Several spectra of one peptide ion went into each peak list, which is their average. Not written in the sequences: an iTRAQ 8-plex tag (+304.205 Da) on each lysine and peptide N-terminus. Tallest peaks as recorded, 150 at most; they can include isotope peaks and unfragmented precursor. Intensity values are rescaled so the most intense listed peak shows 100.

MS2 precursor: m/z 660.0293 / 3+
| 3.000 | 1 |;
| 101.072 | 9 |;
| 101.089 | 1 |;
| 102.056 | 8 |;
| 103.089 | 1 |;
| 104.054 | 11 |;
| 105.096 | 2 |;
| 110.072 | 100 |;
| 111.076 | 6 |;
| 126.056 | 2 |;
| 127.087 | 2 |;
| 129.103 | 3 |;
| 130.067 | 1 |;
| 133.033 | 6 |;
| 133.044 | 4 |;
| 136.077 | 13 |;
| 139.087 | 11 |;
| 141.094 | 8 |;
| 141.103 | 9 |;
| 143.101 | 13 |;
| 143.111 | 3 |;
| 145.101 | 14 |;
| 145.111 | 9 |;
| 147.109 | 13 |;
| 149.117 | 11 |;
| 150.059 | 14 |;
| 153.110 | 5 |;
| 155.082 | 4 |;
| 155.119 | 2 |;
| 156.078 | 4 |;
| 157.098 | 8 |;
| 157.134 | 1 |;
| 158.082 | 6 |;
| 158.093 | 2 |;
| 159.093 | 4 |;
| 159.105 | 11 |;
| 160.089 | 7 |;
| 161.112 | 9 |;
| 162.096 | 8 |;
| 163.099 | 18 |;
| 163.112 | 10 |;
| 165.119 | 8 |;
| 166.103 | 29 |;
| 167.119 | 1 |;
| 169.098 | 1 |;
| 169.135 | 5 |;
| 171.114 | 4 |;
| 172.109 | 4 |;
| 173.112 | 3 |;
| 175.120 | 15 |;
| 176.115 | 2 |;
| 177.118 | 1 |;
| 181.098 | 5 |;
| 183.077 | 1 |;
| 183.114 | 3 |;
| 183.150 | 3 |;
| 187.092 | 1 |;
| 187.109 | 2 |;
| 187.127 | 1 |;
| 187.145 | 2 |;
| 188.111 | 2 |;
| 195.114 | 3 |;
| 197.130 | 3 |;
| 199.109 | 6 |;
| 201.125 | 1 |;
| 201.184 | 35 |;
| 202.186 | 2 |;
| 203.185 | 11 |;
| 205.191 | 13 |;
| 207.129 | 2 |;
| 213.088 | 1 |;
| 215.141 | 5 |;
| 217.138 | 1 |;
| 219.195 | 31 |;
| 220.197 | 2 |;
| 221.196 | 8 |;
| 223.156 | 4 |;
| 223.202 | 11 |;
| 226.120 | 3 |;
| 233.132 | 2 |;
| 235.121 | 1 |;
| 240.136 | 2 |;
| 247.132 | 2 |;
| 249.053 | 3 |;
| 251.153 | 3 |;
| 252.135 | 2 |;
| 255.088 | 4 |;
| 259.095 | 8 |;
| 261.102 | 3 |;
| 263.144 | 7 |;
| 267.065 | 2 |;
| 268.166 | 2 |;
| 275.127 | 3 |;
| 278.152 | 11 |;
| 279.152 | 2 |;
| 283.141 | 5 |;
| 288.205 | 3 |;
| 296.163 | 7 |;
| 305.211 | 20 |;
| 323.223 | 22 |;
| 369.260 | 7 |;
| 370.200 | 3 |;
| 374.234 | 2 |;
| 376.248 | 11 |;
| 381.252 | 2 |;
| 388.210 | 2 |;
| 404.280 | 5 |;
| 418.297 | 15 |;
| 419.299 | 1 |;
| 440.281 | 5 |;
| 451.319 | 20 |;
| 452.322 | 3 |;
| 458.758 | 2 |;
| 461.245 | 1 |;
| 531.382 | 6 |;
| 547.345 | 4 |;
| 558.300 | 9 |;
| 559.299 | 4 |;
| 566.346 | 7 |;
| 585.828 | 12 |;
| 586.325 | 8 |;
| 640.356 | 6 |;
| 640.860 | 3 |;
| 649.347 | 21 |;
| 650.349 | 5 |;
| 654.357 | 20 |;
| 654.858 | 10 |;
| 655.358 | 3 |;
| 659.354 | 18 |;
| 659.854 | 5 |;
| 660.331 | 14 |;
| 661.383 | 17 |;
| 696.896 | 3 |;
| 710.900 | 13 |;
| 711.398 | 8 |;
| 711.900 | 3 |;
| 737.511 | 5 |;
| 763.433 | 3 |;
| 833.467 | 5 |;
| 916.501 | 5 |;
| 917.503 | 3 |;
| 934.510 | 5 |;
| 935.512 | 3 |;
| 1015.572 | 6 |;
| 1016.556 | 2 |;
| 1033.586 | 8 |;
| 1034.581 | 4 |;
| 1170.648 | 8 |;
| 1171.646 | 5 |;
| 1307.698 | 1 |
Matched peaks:
y1 +M: 150.059
y2 +L: 263.144
y4 +PT: 461.245
y5 +P: 558.300
b1 +A: 376.248
b4 +TGD: 649.347
b6 +IA: 833.467
b7 +T: 934.510
b8 +V: 1033.586
b9 +H: 1170.648
b9²⁺: 585.828
b10 +H: 1307.698
b10²⁺: 654.357
b11²⁺ +L: 710.900
b7-H2O: 916.501
b8-H2O: 1015.572
PPT-H2O internal: 278.152
PPT internal: 296.163
HHL internal: 388.210
imm M: 104.054
imm H: 110.072
tag ion: 305.211
imm H isotope: 111.076
PPT-H2O internal isotope: 279.152
y5 isotope: 559.299
b9²⁺ isotope: 586.325
b4 isotope: 650.349
b10²⁺ isotope: 654.858
b10²⁺ 2nd isotope: 655.358
b11²⁺ isotope: 711.398
b11²⁺ 2nd isotope: 711.900
b7-H2O isotope: 917.503
b7 isotope: 935.512
b8 isotope: 1034.581
b9 isotope: 1171.646
Match: ATGDIATVHHLPPTLM, probability 0.99
Modifications: only the fixed ones; Molecular formula: C81[13C]7H144N23[15N]O25S; Theoretical neutral mass: 1977.0660 Da; Explained intensity: 34%; Source protein: Outer membrane protein W (ompW, P0A915); Residues whose order the peaks leave open: T2-D4, I5-A6, P13-T14

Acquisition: Sample from Escherichia coli. The spectra were recorded with HCD fragmentation.